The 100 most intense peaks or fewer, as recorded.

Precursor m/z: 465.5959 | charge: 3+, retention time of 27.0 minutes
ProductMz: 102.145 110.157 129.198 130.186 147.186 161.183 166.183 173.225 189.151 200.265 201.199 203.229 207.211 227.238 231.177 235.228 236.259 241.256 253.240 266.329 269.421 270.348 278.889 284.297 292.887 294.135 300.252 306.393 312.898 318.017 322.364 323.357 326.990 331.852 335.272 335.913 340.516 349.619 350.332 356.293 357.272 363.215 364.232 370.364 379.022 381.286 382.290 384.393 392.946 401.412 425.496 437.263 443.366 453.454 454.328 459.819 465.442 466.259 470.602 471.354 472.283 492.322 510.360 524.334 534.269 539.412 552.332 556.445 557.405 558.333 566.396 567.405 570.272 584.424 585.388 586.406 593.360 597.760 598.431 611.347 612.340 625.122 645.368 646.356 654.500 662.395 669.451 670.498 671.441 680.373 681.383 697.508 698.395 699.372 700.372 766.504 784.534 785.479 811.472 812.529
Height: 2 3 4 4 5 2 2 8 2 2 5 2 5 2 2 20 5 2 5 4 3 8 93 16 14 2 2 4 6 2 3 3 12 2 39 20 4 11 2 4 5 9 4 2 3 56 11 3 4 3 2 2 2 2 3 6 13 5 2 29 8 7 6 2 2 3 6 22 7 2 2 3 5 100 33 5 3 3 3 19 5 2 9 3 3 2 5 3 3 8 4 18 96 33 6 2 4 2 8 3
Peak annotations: y3-H2O at 363.215, y11-H2O++ at 645.368
First choice: SLRNLLSTEPHK
Confidence: weak, 60%
Other contenders: other (weak, 40%)
Neutral mass: 1393.766 Da

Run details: The sample: run type: standard. Acquired with HCD fragmentation. Origin: chemical peptide synthesis.